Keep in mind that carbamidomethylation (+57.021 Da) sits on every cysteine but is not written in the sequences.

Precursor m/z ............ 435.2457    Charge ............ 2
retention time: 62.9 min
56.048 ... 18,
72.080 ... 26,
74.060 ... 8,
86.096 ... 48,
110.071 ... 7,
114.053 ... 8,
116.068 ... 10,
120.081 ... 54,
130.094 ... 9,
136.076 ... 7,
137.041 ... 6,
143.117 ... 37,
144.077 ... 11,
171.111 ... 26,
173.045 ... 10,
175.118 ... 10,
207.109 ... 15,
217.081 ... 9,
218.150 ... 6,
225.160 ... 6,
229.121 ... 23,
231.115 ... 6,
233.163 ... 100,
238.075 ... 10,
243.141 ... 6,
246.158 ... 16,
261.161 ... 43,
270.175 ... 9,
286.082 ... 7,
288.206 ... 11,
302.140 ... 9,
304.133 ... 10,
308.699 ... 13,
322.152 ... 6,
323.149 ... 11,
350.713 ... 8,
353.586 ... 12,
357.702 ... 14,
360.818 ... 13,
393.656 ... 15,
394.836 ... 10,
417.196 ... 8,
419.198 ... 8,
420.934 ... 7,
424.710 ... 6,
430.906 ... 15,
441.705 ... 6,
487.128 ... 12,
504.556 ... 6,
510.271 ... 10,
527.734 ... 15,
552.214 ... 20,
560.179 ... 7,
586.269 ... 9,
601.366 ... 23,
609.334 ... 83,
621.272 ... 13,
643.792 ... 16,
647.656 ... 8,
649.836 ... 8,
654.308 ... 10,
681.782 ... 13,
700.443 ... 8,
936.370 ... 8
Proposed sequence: FIVSFTR [90%]
Modifications: none; Monoisotopic mass: 868.4807 Da; Species: Haloferax mediterranei; Measured neutral mass: 868.477 Da
Fragment ions:
56.048 ... 18 [none],
72.080 ... 26 [immonium V],
74.060 ... 8 [immonium T],
86.096 ... 48 [immonium L/I],
110.071 ... 7 [none],
114.053 ... 8 [none],
116.068 ... 10 [none],
120.081 ... 54 [immonium F],
130.094 ... 9 [none],
136.076 ... 7 [none],
137.041 ... 6 [none],
143.117 ... 37 [none],
144.077 ... 11 [none],
171.111 ... 26 [none],
173.045 ... 10 [none],
175.118 ... 10 [y1+],
207.109 ... 15 [none],
217.081 ... 9 [none],
218.150 ... 6 [none],
225.160 ... 6 [none],
229.121 ... 23 [none],
231.115 ... 6 [none],
233.163 ... 100 [a2+],
238.075 ... 10 [none],
243.141 ... 6 [none],
246.158 ... 16 [none],
261.161 ... 43 [b2+],
270.175 ... 9 [none],
286.082 ... 7 [none],
288.206 ... 11 [none],
302.140 ... 9 [none],
304.133 ... 10 [none],
308.699 ... 13 [none],
322.152 ... 6 [none],
323.149 ... 11 [none],
350.713 ... 8 [none],
353.586 ... 12 [none],
357.702 ... 14 [none],
360.818 ... 13 [none],
393.656 ... 15 [none],
394.836 ... 10 [none],
417.196 ... 8 [none],
419.198 ... 8 [none],
420.934 ... 7 [none],
424.710 ... 6 [none],
430.906 ... 15 [none],
441.705 ... 6 [none],
487.128 ... 12 [none],
504.556 ... 6 [none],
510.271 ... 10 [y4+],
527.734 ... 15 [none],
552.214 ... 20 [none],
560.179 ... 7 [none],
586.269 ... 9 [none],
601.366 ... 23 [none],
609.334 ... 83 [y5+],
621.272 ... 13 [none],
643.792 ... 16 [none],
647.656 ... 8 [none],
649.836 ... 8 [none],
654.308 ... 10 [none],
681.782 ... 13 [none],
700.443 ... 8 [none],
936.370 ... 8 [none]

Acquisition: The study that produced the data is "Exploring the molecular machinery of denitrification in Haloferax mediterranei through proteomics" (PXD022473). The sample under study is from Haloferax mediterranei ATCC 33500. Conditions of this sample: strain: R-4 (ATCC 33500); material: membrane fraction (detergent micelles); genotype: wild type; treatment: anaerobic with 50 mM nitrate (denitrifying); time: 6 days anaerobic incubation; medium: 20% salt water with 0.5% yeast extract; extract: Triton X-100 solubilised membrane proteins; method: reversed-phase peptide LC, positive ESI QTOF, Auto MS/MS. Enzyme: trypsin. Fragmentation by CID.